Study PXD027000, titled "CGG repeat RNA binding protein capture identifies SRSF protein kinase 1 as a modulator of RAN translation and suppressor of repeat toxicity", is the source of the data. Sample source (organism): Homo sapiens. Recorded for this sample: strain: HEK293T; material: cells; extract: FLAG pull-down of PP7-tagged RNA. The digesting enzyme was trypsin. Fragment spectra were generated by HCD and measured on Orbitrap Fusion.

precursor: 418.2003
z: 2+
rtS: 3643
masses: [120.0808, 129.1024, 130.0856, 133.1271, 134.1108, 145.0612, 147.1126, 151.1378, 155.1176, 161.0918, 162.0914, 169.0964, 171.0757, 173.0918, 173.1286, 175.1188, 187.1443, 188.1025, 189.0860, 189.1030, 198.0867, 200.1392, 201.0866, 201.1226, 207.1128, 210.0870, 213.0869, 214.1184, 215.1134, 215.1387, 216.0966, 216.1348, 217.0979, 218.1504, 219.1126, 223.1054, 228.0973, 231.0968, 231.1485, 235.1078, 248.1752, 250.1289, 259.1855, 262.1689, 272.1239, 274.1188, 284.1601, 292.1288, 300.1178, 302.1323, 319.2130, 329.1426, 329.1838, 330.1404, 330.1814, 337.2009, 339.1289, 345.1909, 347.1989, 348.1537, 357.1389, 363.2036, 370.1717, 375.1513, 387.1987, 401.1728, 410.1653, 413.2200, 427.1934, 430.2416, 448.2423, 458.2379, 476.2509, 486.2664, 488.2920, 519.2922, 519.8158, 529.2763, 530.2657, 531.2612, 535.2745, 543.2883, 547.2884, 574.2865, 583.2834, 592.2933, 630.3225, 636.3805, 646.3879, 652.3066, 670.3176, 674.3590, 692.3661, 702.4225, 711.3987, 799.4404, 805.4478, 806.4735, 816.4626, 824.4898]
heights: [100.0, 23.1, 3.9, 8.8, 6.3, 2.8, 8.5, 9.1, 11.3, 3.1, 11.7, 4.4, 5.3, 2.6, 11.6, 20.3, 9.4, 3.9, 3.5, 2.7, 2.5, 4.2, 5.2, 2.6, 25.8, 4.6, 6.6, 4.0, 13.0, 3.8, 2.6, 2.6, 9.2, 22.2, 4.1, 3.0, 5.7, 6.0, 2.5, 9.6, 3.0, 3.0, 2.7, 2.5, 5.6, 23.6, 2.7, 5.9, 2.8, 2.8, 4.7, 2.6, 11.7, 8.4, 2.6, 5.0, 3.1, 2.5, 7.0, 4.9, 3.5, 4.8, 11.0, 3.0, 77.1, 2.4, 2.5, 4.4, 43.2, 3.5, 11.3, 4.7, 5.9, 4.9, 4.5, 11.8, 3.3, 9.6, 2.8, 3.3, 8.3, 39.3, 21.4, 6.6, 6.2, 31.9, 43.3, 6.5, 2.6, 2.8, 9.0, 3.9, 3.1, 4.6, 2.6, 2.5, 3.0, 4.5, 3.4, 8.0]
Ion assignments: -
Putative peptide: no reliable match
Measured neutral mass: 834.386 Da